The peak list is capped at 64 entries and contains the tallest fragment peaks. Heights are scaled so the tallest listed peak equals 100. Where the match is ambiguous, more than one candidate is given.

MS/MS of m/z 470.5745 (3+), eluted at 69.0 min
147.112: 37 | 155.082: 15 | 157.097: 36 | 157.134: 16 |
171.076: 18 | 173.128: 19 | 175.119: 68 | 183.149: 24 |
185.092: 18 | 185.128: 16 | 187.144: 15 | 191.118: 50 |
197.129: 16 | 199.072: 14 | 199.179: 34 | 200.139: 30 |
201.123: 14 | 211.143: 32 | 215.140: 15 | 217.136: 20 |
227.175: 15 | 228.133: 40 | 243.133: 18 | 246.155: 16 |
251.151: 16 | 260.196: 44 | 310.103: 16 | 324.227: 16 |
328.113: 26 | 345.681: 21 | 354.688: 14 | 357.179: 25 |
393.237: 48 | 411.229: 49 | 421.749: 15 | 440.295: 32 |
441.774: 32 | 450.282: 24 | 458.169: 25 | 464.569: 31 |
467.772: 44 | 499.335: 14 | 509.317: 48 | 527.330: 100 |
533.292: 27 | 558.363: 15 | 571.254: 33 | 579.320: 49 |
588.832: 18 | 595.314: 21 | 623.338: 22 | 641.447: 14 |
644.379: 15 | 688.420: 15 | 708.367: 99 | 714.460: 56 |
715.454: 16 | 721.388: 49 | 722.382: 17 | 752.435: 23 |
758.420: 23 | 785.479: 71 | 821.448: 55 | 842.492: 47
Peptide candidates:
* QSEMLLEEFKR [0.99]
Modified residues: none
Chemical formula: C61H100N16O20S
Explained intensity: 30%
Cleavages seen: 7 of 10
Source protein: Uveal autoantigen with coiled-coil domains and ankyrin repeats (Uaca, A0A8C2L8F7)
Organism: Cricetulus griseus
Peak annotations: y1 = 175.119 | b2-NH3 = 199.072 | b3-NH3 = 328.113 | y5-H2O++ = 345.681 | y5++ = 354.688 | y6++ = 411.229 | y3 = 450.282 | b4-H2O = 458.169 | p-H2O+++ = 464.569 | y7++ = 467.772 | y8++ = 533.292 | b5-H2O = 571.254 | y4 = 579.320 | y5 = 708.367 | y6 = 821.448

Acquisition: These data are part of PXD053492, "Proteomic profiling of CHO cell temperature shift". The sample is from Cricetulus griseus. Conditions of this sample: strain: CHO-K1 (monoclonal antibody producing); material: cells; medium: SFM-II; treatment: 37 °C (no shift). The peptides come from proteins digested with trypsin. These are HCD spectra acquired on Orbitrap Eclipse.